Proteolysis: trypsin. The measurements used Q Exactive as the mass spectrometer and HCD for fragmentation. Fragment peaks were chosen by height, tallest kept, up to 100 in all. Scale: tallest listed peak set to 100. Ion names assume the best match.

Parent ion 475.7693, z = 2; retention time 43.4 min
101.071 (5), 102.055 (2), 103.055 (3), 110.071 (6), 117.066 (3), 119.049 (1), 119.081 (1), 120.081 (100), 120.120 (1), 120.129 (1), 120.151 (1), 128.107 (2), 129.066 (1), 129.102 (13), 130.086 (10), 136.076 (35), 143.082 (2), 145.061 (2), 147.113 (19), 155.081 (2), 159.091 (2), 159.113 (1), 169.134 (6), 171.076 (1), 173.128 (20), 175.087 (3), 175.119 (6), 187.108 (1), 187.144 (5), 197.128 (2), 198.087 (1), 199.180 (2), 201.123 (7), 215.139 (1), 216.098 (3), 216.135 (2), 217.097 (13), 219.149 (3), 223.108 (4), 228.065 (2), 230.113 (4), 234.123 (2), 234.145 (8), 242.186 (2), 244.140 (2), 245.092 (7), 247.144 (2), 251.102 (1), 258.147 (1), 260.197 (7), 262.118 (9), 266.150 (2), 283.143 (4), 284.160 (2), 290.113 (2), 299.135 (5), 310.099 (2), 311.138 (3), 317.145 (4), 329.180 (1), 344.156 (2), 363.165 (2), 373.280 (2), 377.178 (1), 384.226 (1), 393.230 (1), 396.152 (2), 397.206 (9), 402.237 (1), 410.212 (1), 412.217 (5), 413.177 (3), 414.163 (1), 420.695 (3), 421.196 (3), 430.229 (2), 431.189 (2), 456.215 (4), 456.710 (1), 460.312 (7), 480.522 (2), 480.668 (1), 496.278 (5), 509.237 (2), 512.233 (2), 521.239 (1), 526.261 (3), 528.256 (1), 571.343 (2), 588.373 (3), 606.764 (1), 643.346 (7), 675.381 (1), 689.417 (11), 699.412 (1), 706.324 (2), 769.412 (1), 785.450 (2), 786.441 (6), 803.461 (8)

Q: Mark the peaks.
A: 101.071 [Q immonium], 120.081 [F immonium], 129.102 [y1-H2O], 130.086 [y1-NH3], 147.113 [y1], 173.128 [internal-SI-CO], 198.087 [internal-NT-H2O], 201.123 [internal-SI], 216.098 [internal-NT], 230.113 [internal-TQ], 234.123 [a2], 242.186 [y2-H2O], 245.092 [b2-NH3], 260.197 [y2], 262.118 [b2], 299.135 [internal-TQS-H2O], 317.145 [internal-TQS], 329.180 [internal-QSI], 344.156 [internal-NTQ], 363.165 [b3], 373.280 [y3], 393.230 [y7-H2O^2+], 402.237 [y7^2+], 430.229 [internal-TQSI], 431.189 [internal-NTQS], 460.312 [y4], 571.343 [y5-NH3], 588.373 [y5], 689.417 [y6], 785.450 [y7-H2O], 786.441 [y7-NH3], 803.461 [y7]

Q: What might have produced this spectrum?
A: FNTQSIIK
Certainty: confident